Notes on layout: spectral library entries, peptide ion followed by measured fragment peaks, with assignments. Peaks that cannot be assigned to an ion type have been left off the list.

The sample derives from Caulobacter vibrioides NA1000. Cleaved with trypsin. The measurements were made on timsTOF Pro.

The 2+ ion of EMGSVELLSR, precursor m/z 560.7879
617.361 = 100 = y(5); 860.484 = 68 = y(8); 488.319 = 56 = y(4); 716.430 = 41 = y(6); 375.236 = 27 = y(3)
803.463 = 17 = y(7); 387.135 = 15 = b(4)-18; 599.350 = 13 = y(5)-18; 262.150 = 12 = y(2); 842.472 = 9 = y(8)-18
243.080 = 6 = b(2)-18; 486.201 = 6 = b(5)-18; 233.094 = 6 = a(2); 615.243 = 5 = b(6)-18; 373.175 = 4 = int GSVE
991.524 = 3 = y(9); 245.121 = 3 = y(2)-17; 261.087 = 2 = b(2); 487.258 = 2 = y(9)-18^2; 496.267 = 2 = y(9)^2
316.152 = 1 = int SVE; 244.129 = 1 = int GSV
Match confidence: 0.99

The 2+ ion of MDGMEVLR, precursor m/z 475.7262
819.402 = 100 = y(7); 704.372 = 82 = y(6); 516.310 = 53 = y(4); 304.098 = 22 = b(3); 647.355 = 20 = y(5)
801.394 = 18 = y(7)-18; 387.270 = 17 = y(3); 288.200 = 9 = y(2); 261.089 = 6 = int ME; 271.171 = 5 = y(2)-17
247.076 = 4 = b(2); 498.298 = 4 = y(4)-18; 417.176 = 3 = int GMEV; 499.291 = 2 = y(4)-17
Match confidence: 0.99

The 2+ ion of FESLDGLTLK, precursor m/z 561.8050
846.493 = 100 = y(8); 646.376 = 70 = y(6); 531.351 = 58 = y(5); 277.118 = 32 = b(2); 975.536 = 30 = y(9)
759.460 = 27 = y(7); 249.123 = 17 = a(2); 957.515 = 13 = y(9)-18; 364.148 = 12 = b(3); 361.245 = 11 = y(3)
387.187 = 8 = int DGLT; 260.196 = 8 = y(2); 423.751 = 6 = y(8)^2
Match confidence: 0.99

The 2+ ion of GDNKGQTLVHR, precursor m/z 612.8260
1224.647 = 100 = prec; 810.459 = 34 = y(7); 526.802 = 15 = y(9)^2; 753.443 = 7 = y(6); 625.381 = 6 = y(5)
312.180 = 4 = y(2); 524.338 = 4 = y(4); 518.286 = 2 = y(9)-17^2; 398.168 = 2 = b(4)-17; 600.267 = 2 = b(6)
472.219 = 1 = b(5); 584.315 = 1 = y(10)^2; 454.205 = 1 = b(5)-18; 583.240 = 1 = b(6)-17; 287.096 = 1 = b(3)
461.276 = 1 = y(8)-17^2; 269.090 = 1 = b(3)-18; 415.189 = 1 = b(4); 701.332 = 1 = b(7); 814.405 = 1 = b(8)
Match confidence: 0.99